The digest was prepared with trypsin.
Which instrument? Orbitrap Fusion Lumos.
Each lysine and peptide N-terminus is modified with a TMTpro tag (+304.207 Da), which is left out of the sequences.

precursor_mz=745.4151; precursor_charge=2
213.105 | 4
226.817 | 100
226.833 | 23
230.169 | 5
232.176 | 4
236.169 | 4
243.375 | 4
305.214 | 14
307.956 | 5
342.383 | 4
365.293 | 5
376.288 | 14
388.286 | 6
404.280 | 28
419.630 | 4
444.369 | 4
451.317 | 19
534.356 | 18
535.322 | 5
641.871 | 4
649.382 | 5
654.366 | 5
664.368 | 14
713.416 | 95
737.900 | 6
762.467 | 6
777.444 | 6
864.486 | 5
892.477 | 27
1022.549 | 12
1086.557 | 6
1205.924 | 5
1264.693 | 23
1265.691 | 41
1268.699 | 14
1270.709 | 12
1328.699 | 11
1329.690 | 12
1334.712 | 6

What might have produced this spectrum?
  VMELDM[+15.9949]K, probability 0.99

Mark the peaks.
305.214: cleaved tag | 376.288: a1 | 404.280: b1 | 451.317: y1 | 534.356: y2-CH4SO | 535.322: b2 | 649.382: y3-CH4SO | 664.368: b3 | 713.416: precursor-CH4SO^2 | 762.467: y4-CH4SO | 777.444: b4 | 892.477: b5 | 1022.549: y6-CH4SO | 1086.557: y6

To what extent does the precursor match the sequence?
m/z (calc) = 745.4161; error = -1.4 ppm.